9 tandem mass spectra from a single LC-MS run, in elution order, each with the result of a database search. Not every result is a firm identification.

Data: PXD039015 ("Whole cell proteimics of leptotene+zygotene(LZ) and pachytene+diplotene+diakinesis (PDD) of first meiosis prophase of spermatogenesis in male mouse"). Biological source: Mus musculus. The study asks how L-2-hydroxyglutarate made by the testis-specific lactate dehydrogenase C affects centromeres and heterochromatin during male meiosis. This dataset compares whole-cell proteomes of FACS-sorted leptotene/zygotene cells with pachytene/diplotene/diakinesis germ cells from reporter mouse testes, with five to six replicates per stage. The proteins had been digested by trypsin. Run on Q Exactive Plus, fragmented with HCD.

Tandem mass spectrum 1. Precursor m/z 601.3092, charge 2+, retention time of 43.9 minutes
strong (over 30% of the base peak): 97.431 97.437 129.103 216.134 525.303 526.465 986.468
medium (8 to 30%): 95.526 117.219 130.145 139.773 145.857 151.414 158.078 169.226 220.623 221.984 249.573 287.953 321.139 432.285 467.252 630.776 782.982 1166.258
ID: unidentified

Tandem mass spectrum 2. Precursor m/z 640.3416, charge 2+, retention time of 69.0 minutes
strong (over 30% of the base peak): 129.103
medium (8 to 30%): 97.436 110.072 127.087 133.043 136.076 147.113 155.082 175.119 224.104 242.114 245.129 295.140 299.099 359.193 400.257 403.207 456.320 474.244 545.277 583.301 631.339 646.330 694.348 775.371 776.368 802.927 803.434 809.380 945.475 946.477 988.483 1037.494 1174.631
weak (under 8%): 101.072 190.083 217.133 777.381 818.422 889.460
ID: unknown

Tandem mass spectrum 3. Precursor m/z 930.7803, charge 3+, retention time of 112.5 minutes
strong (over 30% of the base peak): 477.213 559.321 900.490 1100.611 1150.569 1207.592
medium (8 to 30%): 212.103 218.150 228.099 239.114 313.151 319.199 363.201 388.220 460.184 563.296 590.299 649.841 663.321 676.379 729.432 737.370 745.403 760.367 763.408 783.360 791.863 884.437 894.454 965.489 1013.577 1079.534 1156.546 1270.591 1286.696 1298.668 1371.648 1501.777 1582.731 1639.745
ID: no peptide assigned

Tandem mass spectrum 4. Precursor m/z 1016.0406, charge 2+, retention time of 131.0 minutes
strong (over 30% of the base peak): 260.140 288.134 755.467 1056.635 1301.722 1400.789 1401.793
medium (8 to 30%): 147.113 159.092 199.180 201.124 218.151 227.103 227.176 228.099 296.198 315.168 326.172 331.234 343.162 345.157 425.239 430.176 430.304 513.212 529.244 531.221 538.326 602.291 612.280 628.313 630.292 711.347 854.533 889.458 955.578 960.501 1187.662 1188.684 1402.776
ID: no reliable match

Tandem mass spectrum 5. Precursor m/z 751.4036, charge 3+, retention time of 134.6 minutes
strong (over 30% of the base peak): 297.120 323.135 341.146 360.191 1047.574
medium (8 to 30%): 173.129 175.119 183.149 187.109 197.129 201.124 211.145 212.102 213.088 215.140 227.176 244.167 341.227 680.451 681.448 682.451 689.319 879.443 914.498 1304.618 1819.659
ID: unidentified

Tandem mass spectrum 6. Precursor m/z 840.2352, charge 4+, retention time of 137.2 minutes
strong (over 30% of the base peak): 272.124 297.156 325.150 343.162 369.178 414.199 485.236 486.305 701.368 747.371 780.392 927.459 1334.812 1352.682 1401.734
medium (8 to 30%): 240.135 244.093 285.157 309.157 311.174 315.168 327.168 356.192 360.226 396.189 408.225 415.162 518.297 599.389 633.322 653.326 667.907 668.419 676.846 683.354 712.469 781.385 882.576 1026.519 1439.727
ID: not identified

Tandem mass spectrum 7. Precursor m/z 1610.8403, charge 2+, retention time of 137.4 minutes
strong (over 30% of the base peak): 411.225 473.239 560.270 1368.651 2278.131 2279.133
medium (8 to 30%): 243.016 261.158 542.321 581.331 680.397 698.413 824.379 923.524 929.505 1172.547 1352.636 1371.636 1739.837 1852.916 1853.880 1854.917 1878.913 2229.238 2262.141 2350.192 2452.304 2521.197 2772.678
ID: none found

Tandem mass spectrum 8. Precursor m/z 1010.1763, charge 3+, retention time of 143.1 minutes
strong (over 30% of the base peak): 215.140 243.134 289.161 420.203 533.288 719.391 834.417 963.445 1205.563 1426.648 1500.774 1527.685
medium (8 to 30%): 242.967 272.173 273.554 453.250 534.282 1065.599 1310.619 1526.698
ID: no reliable match

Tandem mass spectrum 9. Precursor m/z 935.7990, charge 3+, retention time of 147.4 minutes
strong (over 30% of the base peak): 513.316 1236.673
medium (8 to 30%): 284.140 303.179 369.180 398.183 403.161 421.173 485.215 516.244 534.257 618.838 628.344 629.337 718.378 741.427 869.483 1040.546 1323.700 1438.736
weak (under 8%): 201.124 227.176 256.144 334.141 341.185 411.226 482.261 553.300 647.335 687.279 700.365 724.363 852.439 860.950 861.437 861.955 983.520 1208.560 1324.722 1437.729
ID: unidentified